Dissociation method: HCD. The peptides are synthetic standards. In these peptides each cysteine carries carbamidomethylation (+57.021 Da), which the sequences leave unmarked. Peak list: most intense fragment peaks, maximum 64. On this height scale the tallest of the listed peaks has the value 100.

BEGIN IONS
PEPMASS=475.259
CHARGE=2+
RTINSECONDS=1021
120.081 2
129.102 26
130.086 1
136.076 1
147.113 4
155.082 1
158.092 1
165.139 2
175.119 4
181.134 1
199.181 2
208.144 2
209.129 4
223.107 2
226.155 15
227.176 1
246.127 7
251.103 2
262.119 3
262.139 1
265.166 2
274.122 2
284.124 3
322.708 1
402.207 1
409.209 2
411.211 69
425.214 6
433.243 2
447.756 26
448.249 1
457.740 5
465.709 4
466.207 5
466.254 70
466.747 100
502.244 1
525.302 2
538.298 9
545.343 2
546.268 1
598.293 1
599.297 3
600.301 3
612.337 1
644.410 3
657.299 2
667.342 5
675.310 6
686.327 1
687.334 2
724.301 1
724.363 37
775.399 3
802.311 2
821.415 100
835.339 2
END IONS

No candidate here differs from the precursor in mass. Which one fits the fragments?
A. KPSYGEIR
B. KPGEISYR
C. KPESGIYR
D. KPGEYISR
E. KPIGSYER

Answer: B

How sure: 0.99
Labelled peaks:
y1	175.119
y3	425.214
y4	538.298
y5	667.342
y6	724.363
y7	821.415
y7++	411.211
b2	226.155
b5	525.302
b6	612.337
b7	775.399
y1-NH3	158.092
y7-H2O++	402.207
b2-H2O	208.144
b2-NH3	209.129
b3-H2O	265.166
prec-H2O++	466.254
prec-NH3++	466.747
PG internal	155.082
SY-CO internal	223.107
SY internal	251.103
PGE internal	284.124
imm(Y)	136.076